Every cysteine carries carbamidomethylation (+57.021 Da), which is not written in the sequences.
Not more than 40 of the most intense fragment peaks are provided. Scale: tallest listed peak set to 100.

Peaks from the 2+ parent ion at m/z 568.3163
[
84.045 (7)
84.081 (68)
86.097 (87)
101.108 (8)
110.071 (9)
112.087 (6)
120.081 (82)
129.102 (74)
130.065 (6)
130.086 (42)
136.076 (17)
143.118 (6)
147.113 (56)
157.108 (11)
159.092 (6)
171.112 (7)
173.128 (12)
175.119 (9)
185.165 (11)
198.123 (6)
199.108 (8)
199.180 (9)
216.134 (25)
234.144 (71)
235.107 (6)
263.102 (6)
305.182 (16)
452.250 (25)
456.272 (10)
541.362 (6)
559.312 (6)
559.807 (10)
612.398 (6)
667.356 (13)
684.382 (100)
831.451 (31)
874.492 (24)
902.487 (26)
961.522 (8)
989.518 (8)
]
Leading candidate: RWLLDFASK (confidence 0.99)
Modified residues: none | Explained intensity: 86% | Protein match: Long-chain-fatty-acid--CoA ligase 1 (Acsl1, P41216) | Location: 388-396 | Neutral mass: 1134.618 Da
Identified fragments: 84.081 -> imm. K-NH3, 86.097 -> imm. L/I, 101.108 -> imm. K, 112.087 -> imm. R-NH3, 120.081 -> imm. F, 129.102 -> y1-H2O, 130.086 -> y1-NH3, 147.113 -> y1, 159.092 -> imm. W, 216.134 -> y2-H2O, 234.144 -> y2, 235.107 -> int DF-CO, 263.102 -> int DF, 305.182 -> y3, 452.250 -> y4, 456.272 -> b3, 559.312 -> precursor-H2O^2+, 559.807 -> precursor-NH3^2+, 667.356 -> b5-NH3, 684.382 -> b5, 831.451 -> b6, 874.492 -> a7, 902.487 -> b7, 961.522 -> y8-H2O, 989.518 -> b8

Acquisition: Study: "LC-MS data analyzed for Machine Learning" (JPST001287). Species: Mus musculus. Liver homogenized in phase-transfer surfactant, reduced (TCEP), alkylated (iodoacetamide), digested with trypsin and Lys-C, StageTip C18 desalted; optional light/heavy dimethyl labelling; nanoLC (EASY-nLC 1000, C18) with Q Exactive MS/MS. Recorded for this sample: strain: C57BL/6; material: liver; health: healthy adult male; extract: tryptic and Lys-C peptides. The digestion used trypsin. MS/MS acquired on Q Exactive.